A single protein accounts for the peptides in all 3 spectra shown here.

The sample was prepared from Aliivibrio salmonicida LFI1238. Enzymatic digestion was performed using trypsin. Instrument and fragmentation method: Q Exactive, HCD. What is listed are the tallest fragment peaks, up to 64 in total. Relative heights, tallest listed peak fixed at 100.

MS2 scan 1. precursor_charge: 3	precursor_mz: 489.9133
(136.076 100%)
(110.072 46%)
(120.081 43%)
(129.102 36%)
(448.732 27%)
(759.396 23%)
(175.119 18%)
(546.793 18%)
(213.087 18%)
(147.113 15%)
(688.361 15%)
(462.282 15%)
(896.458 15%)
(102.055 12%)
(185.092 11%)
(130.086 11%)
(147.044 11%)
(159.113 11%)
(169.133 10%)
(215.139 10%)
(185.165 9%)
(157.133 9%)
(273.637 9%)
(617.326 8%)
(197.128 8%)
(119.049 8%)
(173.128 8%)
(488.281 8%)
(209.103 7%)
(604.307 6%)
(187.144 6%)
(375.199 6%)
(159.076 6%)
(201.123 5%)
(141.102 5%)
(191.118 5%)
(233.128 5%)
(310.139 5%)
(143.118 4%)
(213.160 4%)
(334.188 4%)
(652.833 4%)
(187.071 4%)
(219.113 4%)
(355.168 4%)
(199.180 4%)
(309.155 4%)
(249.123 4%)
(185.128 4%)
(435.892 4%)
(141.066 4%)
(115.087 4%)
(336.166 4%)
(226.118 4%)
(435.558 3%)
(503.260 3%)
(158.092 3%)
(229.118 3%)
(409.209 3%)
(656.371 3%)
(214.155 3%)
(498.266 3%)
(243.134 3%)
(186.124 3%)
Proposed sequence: YPDPVHAAEIAER [99%]
Interpreted peaks: 175.119 (y1); 375.199 (y3); 488.281 (y4); 617.326 (y5); 688.361 (y6); 759.396 (y7); 896.458 (y8); 448.732 (y8²⁺); 498.266 (y9²⁺); 546.793 (y10²⁺); 604.307 (y11²⁺); 652.833 (y12²⁺); 435.558 (y12³⁺); 355.168 (b6²⁺); 158.092 (y1-NH3); 233.128 (a2); 157.133 (int IA-CO); 169.133 (int PV-CO); 185.092 (int PD-CO); 185.128 (int IA); 197.128 (int PV); 209.103 (int HA); 213.087 (int PD); 215.139 (int EI-CO); 243.134 (int EI); 310.139 (int PDP); 334.188 (int PVH); 409.209 (int PDPV); 102.055 (imm(E)); 110.072 (imm(H)); 136.076 (imm(Y)); 435.892 (y12³⁺ 13C)

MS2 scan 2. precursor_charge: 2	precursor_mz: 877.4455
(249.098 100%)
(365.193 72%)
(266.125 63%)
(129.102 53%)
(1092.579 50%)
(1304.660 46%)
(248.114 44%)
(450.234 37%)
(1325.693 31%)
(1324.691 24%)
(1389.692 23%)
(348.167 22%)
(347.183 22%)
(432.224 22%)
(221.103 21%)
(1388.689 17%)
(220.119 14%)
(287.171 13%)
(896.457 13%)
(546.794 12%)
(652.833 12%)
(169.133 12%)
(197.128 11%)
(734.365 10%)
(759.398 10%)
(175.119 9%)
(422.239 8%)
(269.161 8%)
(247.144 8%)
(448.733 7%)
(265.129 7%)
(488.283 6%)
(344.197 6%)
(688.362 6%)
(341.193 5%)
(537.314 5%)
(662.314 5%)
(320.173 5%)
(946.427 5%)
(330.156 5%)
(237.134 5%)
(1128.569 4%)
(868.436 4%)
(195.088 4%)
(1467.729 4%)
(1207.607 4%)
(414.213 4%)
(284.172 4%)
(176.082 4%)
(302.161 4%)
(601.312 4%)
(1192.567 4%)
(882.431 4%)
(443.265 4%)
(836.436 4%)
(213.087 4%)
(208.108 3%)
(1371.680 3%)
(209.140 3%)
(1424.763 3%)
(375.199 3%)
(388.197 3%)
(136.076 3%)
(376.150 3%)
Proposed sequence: GTKYPDPVHAAEIAER [99%]
Interpreted peaks: 175.119 (y1); 375.199 (y3); 488.283 (y4); 688.362 (y6); 759.398 (y7); 896.457 (y8); 448.733 (y8²⁺); 1092.579 (y10); 546.794 (y10²⁺); 1207.607 (y11); 1304.660 (y12); 652.833 (y12²⁺); 1467.729 (y13); 734.365 (y13²⁺); 287.171 (b3); 450.234 (b4); 662.314 (b6); 269.161 (b3-H2O); 432.224 (b4-H2O); 422.239 (a4); 868.436 (p-H2O²⁺); 376.150 (int YPD); 136.076 (imm(Y))
Further peaks fit a co-eluting peptide: QHVPVFVTEDM(ox)IGHK/2 at m/z 876.94, with 266.125 (b2); 284.172 (y2); 341.193 (y3); 365.193 (b3); 601.312 (y5); 946.427 (y8); 1192.567 (y10); 1388.689 (y12)

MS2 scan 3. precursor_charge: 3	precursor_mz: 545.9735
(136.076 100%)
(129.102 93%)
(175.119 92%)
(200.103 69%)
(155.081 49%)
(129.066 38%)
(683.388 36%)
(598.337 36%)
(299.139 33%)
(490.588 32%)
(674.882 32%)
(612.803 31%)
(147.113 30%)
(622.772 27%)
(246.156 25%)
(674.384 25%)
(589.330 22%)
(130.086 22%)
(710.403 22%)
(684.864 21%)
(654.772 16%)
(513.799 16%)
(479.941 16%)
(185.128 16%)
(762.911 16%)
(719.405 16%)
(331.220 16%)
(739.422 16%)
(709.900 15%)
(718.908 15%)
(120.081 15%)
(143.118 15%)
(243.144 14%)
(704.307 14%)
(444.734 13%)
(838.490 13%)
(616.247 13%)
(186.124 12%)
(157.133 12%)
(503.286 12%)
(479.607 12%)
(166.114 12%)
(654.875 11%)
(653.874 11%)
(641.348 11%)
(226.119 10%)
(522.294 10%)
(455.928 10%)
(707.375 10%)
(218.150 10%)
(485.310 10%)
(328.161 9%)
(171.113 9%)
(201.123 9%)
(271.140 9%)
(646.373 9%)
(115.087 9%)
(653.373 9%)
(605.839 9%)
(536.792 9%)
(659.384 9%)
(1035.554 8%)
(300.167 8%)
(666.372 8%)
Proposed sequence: AGAAGITIHLREDRR [99%]
Interpreted peaks: 175.119 (y1); 331.220 (y2); 166.114 (y2²⁺); 598.337 (y9²⁺); 654.875 (y10²⁺); 683.388 (y11²⁺); 718.908 (y12²⁺); 479.607 (y12³⁺); 503.286 (y13³⁺); 522.294 (y14³⁺); 129.066 (b2); 200.103 (b3); 271.140 (b4); 328.161 (b5); 589.330 (y9-H2O²⁺); 674.384 (y11-H2O²⁺); 674.882 (y11-NH3²⁺); 709.900 (y12-H2O²⁺); 243.144 (a4); 300.167 (a5); 479.941 (y12³⁺ 13C); 710.403 (y12-H2O²⁺ 13C); 719.405 (y12²⁺ 13C)

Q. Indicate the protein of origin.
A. Pyridoxine 5'-phosphate synthase (pdxJ, B6EKM6).

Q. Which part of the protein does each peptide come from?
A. GTKYPDPVHAAEIAER (21-36), YPDPVHAAEIAER (24-36), AGAAGITIHLREDRR (37-51).

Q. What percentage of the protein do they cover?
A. Covered: 31 of 243 residues = 13%.